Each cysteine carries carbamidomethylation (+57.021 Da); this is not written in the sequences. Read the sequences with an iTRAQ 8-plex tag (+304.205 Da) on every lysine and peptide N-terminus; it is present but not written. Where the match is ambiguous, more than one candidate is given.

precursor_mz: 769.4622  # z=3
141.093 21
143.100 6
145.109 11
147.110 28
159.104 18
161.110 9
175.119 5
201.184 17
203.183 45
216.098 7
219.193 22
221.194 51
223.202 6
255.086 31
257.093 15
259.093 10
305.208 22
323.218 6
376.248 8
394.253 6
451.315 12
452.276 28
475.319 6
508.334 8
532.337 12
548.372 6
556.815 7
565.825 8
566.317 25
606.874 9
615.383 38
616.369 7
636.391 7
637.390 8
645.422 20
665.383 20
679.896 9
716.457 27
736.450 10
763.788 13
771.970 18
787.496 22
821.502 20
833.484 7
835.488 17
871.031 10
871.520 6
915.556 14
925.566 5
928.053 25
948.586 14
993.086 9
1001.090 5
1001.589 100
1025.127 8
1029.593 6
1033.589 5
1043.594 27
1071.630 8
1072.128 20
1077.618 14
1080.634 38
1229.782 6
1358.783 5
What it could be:
1) FNVVALEPQRVIQGK: very high, 99%
Mods: only the fixed ones
Elemental formula: C91[13C]14H176N28[15N]2O27
Calculated mass: 2305.3732 Da
Precursor error: -3.6 ppm
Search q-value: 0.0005
Protein: Small ribosomal subunit protein uS17 N-terminal domain-containing protein (PHATRDRAFT_28562, B7G2U6)
Species: Phaeodactylum tricornutum
Observed mass: 2305.365 Da
Stretches of unproven order: P8-I12
Annotation: 305.208 is cleaved tag, 451.315 is y1, 452.276 is b1, 508.334 is y2, 566.317 is b2, 606.874 is y8-NH3 2+, 615.383 is y8 2+, 636.391 is y3, 637.390 is a3, 665.383 is b3, 679.896 is y9 2+, 736.450 is y10 2+, 763.788 is prec-NH3 3+, 771.970 is y11 2+, 821.502 is y12 2+, 835.488 is b5, 871.031 is y13 2+, 928.053 is y14 2+, 948.586 is b6, 1077.618 is b7, 1229.782 is y8, 1358.783 is y9

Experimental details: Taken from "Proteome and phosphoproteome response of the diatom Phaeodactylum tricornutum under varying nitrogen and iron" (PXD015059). Species sampled: Phaeodactylum tricornutum. Conditions of this sample: material: cells. Protein digestion was performed with trypsin. Spectra were acquired on LTQ Orbitrap Velos.